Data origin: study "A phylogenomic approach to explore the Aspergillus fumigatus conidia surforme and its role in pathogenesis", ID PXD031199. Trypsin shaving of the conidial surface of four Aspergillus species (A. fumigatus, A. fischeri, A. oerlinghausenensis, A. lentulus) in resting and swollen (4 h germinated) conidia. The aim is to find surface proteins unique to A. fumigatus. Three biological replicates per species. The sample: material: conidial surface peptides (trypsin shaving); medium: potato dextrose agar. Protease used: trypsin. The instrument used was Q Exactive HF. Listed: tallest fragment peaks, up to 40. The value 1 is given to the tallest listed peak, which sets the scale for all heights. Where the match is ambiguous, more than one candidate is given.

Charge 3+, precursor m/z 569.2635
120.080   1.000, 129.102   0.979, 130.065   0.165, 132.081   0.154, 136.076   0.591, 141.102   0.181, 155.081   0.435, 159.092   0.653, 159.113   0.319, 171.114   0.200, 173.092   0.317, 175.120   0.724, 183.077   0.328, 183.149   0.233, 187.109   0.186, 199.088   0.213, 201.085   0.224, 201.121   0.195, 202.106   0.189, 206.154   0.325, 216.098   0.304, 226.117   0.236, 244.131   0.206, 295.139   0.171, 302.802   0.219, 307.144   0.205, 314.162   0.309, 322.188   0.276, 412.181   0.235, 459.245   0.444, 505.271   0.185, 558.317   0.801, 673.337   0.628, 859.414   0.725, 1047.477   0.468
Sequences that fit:
  EASQGSVGMWDVHFR - 99%
Modified residues: none
Formula: C74H108N22O23S
Theoretical neutral mass: 1704.7678 Da
Intensity explained: 57%
Backbone bonds with an ion: 8 of 14
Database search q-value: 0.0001
Cleavage: one end was not made by the enzyme
Assignments: immonium F = 120.08, immonium W = 159.09, int(SV-CO) = 159.11, a2 = 173.09, y1 = 175.12, b2-H2O = 183.08, int(SV) = 187.11, b2 = 201.09, int(SQ) = 216.10, y2 = 322.19, y3 = 459.25, y4 = 558.32, y5 = 673.34, y6 = 859.41, y8 = 1047.48